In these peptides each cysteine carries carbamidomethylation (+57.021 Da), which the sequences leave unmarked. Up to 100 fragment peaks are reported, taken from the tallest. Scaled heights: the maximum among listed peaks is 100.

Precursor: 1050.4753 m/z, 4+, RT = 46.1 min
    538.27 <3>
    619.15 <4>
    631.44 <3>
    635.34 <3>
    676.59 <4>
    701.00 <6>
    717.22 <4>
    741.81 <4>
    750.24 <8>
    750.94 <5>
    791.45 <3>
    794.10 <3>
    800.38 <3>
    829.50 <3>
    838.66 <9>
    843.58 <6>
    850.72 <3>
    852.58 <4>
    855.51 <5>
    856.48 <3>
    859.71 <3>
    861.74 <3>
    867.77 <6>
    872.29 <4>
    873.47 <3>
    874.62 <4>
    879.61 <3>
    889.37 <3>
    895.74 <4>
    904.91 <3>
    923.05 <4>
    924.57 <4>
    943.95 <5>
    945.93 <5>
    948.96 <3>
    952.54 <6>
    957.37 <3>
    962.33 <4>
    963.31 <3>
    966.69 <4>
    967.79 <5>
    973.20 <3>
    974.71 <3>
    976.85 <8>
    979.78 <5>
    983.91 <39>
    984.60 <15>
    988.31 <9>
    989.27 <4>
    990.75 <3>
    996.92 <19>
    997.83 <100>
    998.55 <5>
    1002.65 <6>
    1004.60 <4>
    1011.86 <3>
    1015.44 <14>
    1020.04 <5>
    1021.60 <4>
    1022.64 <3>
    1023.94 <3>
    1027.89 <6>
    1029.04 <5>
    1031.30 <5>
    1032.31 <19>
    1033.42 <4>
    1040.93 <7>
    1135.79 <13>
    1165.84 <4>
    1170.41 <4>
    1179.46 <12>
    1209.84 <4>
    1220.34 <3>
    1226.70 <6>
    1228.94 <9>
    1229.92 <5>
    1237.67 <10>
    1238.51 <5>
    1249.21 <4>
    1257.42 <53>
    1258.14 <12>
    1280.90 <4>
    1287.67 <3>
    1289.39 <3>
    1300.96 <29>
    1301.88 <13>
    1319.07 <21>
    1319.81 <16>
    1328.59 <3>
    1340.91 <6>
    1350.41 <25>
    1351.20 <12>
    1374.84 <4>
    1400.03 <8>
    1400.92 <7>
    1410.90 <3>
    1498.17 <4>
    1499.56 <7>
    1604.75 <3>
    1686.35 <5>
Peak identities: y6 750.24, y21(2+) 1257.42, y22(2+) +S 1300.96, y23(2+) +V 1350.41, y24(2+) +V 1400.03, y25(3+) +Y 988.31, b8 1021.60, b10 +SE 1237.67, b12 +YV 1499.56, b21-18(2+) 1179.46, b23-17(2+) or b23-18(2+) 1319.07, b10 isotope 1238.51
Call: RMIETFQDSEYVVSPSGSCTTMFREYPHLFQ(deam)DDPK (55%) / RMIETFQDSEYVVSPSGSCTTMFR(cit)EYPHLFQDDPK (5%)
Observed mass: 4197.872 Da

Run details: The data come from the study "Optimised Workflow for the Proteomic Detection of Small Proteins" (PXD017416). The sample under study is from Bacillus subtilis subsp. subtilis str. 168. Recorded for this sample: strain: 168 trp+; material: cells (intracellular proteins); extract: Lys-C digest; method: LTQ Orbitrap Elite, CID. The spectra were recorded with CID fragmentation. The fragment scans are low resolution (about ±0.5 m/z).